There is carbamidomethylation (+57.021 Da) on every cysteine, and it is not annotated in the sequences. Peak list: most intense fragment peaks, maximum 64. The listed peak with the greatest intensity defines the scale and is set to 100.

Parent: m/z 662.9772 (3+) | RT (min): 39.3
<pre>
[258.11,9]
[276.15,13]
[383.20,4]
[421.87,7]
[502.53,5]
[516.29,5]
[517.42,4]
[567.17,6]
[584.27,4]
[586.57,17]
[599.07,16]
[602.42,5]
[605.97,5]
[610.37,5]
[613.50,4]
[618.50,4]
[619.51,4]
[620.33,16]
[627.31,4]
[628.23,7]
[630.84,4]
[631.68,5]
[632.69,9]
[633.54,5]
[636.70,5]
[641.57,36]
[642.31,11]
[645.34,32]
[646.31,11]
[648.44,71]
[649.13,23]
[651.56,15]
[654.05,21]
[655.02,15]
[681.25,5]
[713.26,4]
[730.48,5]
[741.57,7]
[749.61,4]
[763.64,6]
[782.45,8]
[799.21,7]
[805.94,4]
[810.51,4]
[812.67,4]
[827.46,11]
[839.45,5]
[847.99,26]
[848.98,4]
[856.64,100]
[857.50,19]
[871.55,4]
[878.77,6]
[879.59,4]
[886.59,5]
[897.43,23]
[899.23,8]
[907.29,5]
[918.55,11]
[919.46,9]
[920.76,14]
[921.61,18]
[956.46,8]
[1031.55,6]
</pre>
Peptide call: TEERTLGMIENNHADEK
Match confidence: confident, 99%
Theoretical neutral mass: 1985.9113 Da | Precursor mass error: -0.8 ppm | Share of listed intensity explained: 29% | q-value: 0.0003 | Source protein: Probable inactive metalloprotease YmfF (ymfF, O31764) | Position in protein: 226-242 | Taxon: Bacillus subtilis | Stretches of unproven order: T1-E2, E3-L6, G7-M8, N11-H13, A14-D15
Ion assignments: 258.11 is y2-H2O; 276.15 is y2; 586.57 is y15+++; 620.33 is y11-H2O++; 730.48 is b6; 763.64 is b13++; 827.46 is y7; 856.64 is b15++; 918.55 is b8; 920.76 is b16++; 956.46 is y8; 1031.55 is b9

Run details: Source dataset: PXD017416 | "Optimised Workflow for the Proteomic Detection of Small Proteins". The specimen is from Bacillus subtilis subsp. subtilis str. 168. Sample details: strain: 168 trp+; material: cells; extract: Lys-C digest; method: LTQ Orbitrap Elite, CID. The spectra were recorded with CID fragmentation. The fragment scans are low resolution (about ±0.5 m/z).